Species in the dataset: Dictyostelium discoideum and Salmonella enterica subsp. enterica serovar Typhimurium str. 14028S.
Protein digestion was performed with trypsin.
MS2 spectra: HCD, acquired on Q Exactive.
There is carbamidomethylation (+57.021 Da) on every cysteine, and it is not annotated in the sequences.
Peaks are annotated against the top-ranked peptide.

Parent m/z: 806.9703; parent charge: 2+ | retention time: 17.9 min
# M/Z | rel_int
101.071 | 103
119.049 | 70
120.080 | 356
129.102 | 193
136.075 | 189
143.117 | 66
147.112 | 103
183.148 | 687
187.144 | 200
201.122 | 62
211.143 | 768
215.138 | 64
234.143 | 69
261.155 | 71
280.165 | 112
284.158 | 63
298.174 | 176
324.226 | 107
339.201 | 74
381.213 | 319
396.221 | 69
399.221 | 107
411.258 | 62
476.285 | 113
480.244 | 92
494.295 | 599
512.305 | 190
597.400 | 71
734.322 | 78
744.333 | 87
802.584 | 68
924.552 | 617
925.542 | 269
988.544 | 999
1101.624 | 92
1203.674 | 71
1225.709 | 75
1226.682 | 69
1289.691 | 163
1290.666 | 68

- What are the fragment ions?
  147.112,y1
234.143,y2
480.244,y4
988.544,y9
1101.624,y10
1289.691,y12
211.143,b2
324.226,b3
411.258,b4
512.305,b5
129.102,y1-H2O
924.552,y9-CH4SO
1225.709,y12-CH4SO
494.295,b5-H2O
183.148,a2
187.144,TI-CO internal
201.122,IS internal
215.138,TI internal
280.165,PIS-H2O internal
298.174,PIS internal
339.201,PIQ internal
396.221,PIQG internal
399.221,PIST internal
101.071,imm(Q)

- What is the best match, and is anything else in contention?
  LPISTIPIQGLM[+15.9949]VSK, probability 99%

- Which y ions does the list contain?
  y1, y2, y4, y9, y10 and y12.

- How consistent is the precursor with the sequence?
  Since the calculated m/z is 806.9708, the error works out to -0.6 ppm.

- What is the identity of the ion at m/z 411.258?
  The peak at m/z 411.258 is the ion b4, which here means the first 4 residues (LPIS), charge 1+.

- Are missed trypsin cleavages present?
  No missed sites.